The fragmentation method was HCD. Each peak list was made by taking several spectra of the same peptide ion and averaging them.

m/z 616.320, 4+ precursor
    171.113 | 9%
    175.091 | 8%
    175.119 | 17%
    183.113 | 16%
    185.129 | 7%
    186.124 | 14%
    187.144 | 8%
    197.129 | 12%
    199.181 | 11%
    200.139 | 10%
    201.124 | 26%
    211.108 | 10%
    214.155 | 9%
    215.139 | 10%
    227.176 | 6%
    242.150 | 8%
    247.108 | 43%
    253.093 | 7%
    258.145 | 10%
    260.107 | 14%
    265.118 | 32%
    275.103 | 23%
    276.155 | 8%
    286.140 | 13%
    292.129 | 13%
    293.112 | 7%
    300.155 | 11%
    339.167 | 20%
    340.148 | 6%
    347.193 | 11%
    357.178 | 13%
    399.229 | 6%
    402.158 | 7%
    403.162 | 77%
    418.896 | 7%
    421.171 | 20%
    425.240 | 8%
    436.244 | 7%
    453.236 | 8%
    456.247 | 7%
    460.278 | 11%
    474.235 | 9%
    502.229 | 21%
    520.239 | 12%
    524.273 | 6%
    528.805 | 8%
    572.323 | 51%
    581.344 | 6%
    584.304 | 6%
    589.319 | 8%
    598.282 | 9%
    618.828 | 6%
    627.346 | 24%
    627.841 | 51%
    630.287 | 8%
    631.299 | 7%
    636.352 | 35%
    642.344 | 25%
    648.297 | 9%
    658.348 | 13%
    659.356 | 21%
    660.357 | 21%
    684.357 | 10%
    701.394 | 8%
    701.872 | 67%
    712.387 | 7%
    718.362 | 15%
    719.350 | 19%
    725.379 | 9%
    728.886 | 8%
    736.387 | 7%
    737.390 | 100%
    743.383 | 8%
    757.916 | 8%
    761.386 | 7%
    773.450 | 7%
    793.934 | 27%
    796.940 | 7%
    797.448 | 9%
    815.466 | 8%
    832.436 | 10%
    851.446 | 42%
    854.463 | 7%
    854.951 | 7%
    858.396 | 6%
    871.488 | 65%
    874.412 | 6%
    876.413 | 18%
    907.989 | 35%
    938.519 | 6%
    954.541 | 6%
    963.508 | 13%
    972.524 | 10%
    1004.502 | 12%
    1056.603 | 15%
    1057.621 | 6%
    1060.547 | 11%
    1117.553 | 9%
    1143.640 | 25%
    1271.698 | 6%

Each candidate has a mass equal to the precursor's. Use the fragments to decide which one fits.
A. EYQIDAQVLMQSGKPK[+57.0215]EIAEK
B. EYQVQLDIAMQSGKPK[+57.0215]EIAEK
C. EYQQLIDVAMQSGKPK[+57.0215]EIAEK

Candidate B.

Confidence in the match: strong
Close rivals: EYQVQLDIAMQSGKPKE[+57.0215]IAEK - very weak
Peaks accounted for for the first candidate:
- 185.129: internal IA
- 186.124: internal GK
- 214.155: internal QL-CO
- 242.150: internal QL
- 258.145: y2-H2O
- 260.107: internal MQ
- 265.118: a2
- 275.103: b2-H2O
- 276.155: y2
- 292.129: internal YQ
- 293.112: b2
- 300.155: internal DIA
- 347.193: y3
- 357.178: internal QLD
- 403.162: b3-H2O
- 421.171: b3
- 436.244: y7++
- 456.247: internal VQLD
- 460.278: y4
- 502.229: b4-H2O
- 520.239: b4
- 528.805: y9++
- 572.323: y10++
- 589.319: y5
- 627.346: y11-H2O++
- 627.841: y11-NH3++
- 630.287: b5-H2O
- 636.352: y11++
- 648.297: b5
- 701.872: y12++
- 725.379: internal PK[+57.0215]EIAE
- 728.886: y13-NH3++
- 737.390: y13++
- 761.386: b6
- 793.934: y14++
- 851.446: y15++
- 854.463: y7-NH3
- 858.396: b7-H2O
- 871.488: y7
- 876.413: b7
- 907.989: y16++
- 963.508: y17-NH3++
- 1056.603: y9
- 1057.621: y9 isotope
- 1143.640: y10
- 1271.698: y11